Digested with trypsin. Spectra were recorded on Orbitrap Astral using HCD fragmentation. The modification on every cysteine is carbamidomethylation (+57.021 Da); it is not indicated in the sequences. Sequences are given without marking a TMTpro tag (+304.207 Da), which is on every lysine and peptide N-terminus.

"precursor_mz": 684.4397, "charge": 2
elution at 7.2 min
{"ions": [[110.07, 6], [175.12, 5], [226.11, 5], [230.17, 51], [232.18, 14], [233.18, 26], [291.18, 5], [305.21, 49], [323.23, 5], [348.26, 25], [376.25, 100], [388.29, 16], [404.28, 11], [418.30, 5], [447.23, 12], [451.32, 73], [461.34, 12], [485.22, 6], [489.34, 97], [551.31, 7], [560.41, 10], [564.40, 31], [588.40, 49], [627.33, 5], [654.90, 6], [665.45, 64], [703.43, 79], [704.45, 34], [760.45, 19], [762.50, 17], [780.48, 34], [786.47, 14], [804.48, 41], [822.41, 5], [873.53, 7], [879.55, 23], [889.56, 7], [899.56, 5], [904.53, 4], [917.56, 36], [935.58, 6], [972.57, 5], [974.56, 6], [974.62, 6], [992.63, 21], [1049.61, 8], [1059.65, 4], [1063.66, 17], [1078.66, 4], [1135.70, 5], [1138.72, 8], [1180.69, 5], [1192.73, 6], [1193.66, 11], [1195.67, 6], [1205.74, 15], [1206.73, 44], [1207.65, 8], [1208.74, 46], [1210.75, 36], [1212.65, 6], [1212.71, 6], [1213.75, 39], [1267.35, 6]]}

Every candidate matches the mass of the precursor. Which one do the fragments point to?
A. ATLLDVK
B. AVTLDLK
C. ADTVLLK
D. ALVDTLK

ALVDTLK, choice D. Matched b and y ions by option: 4 for A, 6 for B, 6 for C and 12 for D.

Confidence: fairly confident
Fragment annotation: 451.32 -> y1, 564.40 -> y2, 665.45 -> y3, 780.48 -> y4, 879.55 -> y5, 992.63 -> y6, 376.25 -> b1, 489.34 -> b2, 588.40 -> b3, 703.43 -> b4, 804.48 -> b5, 917.56 -> b6, 974.62 -> y6-H2O, 786.47 -> b5-H2O, 899.56 -> b6-H2O, 348.26 -> a1, 461.34 -> a2, 560.41 -> a3, 889.56 -> a6, 305.21 -> whole tag